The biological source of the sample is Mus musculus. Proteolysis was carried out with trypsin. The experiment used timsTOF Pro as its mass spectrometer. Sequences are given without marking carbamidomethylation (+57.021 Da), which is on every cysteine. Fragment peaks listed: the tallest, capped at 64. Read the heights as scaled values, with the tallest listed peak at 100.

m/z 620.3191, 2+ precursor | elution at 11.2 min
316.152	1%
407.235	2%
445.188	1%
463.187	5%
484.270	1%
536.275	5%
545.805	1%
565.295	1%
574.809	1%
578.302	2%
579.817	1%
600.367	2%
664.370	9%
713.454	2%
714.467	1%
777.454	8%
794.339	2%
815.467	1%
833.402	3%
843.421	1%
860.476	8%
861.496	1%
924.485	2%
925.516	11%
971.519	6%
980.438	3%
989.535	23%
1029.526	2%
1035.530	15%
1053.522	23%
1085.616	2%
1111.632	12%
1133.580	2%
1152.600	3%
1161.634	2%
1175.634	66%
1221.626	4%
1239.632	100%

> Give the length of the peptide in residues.
10 residues in total.

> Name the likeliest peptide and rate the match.
SVEM[Oxidation]LKEM[Oxidation]IK
Probability correct: 0.99

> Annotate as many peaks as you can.
407.235 y3, 536.275 y4, 664.370 y5, 777.454 y6, 924.485 y7, 1053.522 y8, 1152.600 y9, 316.152 b3, 463.187 b4, 833.402 b7, 980.438 b8, 713.454 y6-CH4SO, 989.535 y8-CH4SO, 1035.530 y8-H2O, 1029.526 b9-CH4SO, 1239.632 precursor

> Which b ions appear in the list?
b3, b4, b7 and b8.

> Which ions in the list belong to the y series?
y3, y4, y5, y6, y7, y8 and y9.

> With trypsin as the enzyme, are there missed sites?
1, on the C-terminal side of K6.